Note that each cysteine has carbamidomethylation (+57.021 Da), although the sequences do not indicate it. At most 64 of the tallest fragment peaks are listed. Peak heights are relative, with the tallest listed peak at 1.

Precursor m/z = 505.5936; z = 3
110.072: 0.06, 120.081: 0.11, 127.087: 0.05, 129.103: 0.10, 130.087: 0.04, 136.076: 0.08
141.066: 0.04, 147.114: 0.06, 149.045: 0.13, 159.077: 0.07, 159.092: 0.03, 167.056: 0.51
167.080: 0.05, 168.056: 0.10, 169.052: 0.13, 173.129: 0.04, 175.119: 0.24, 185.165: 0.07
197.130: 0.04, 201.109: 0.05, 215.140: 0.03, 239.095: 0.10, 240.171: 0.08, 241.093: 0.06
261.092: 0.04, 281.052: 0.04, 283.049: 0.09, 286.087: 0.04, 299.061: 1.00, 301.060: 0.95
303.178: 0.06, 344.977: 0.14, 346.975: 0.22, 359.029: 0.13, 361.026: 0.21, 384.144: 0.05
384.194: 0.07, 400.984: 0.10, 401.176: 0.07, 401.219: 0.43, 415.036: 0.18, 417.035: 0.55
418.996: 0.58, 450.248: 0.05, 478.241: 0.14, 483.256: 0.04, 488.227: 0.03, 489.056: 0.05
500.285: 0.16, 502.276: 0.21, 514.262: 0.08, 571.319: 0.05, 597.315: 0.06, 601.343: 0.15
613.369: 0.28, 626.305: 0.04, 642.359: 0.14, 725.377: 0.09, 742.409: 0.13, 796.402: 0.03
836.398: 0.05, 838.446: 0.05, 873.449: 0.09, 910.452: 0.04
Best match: DNK[Carbamyl]LQMELVPER
P(correct): 0.80
Runners-up: [Carbamyl]-DNKLQMELVPER, probability 0.05
The site of the modification is ambiguous.
Observed mass: 1513.759 Da
Identified fragments (top candidate):
- y1, 175.119
- y3 2+, 201.109
- b3-NH3, 384.144
- y3-NH3, 384.194
- b3, 401.176
- y3, 401.219
- y4-NH3, 483.256
- y4, 500.285
- b4, 514.262
- b10-H2O 2+, 597.315
- y5, 613.369
- y6-NH3, 725.377
- y6, 742.409
- y7, 873.449

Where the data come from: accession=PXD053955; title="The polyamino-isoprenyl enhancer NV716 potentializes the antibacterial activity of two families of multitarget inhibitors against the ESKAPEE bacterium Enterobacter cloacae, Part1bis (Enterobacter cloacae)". The sample is from Enterobacter cloacae. Experimental condition: strain: ATCC 23355; material: cell lysate; extract: streptavidin enrichment of click-labelled proteins. The proteins had been digested by trypsin. Acquired on Q Exactive Plus. The software merged each recognised isotope cluster into one peak at charge 1.